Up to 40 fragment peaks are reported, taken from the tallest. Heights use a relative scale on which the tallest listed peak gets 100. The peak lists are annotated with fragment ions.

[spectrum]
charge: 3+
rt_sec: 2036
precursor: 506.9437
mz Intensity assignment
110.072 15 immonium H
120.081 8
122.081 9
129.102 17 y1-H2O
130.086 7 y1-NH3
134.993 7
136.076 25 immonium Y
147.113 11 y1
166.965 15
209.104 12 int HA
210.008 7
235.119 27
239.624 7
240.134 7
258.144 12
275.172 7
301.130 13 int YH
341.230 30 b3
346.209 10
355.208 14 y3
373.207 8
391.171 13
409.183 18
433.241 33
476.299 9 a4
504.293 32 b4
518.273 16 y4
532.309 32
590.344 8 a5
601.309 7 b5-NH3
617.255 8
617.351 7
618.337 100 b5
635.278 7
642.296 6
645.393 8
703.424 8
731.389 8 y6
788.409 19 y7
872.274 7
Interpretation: RALYNLGNVYHAK [low, 50%]; RALYNIGNVYHAK [low, 50%]
The sequence fits with Ile and with Leu.
Precursor neutral mass: 1517.809 Da

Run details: Sample: Homo sapiens. Fragmentation: HCD.